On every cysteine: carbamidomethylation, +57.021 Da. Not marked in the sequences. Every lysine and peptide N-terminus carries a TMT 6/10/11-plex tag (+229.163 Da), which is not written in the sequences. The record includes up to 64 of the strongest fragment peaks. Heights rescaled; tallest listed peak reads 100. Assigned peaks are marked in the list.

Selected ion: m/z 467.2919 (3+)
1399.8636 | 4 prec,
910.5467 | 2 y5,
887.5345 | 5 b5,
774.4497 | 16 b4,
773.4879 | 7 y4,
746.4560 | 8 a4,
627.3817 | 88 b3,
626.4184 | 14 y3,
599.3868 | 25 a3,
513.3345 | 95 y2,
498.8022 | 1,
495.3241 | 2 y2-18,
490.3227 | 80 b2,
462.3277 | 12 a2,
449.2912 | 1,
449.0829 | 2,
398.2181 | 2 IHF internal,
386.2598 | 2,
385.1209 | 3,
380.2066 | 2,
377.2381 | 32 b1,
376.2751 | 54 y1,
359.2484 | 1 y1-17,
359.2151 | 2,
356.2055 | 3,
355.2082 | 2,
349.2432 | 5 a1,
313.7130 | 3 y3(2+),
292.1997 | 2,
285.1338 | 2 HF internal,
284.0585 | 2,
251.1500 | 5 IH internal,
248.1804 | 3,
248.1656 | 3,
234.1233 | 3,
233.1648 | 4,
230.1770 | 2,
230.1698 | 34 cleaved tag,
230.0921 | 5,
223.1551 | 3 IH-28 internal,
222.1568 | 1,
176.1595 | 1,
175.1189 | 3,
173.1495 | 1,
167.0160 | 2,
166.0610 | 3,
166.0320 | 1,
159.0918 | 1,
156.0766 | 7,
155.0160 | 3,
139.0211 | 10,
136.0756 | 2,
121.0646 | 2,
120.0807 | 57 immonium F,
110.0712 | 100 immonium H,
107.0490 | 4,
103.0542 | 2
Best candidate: FIHFLHK
Chance of being right: 99%
Chemical formula: C64[13C]8H108N14[15N]2O12
Calculated mass: 1398.8542 Da
Mass error: -0.2 ppm
Bond coverage: 6 of 6
Organism: Homo sapiens

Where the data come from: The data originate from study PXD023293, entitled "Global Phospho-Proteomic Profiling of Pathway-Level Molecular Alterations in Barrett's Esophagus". Organism of origin: Homo sapiens. Conditions of this sample: material: esophageal biopsy; multiplexed: Barrett's esophagus, paired adjacent normal and non-Barrett's control biopsies. Protein cleavage by trypsin. Acquisition instrument: Q Exactive HF-X. These are deconvoluted peaks, so an ion of higher charge, the precursor included, can appear at its 1+ m/z.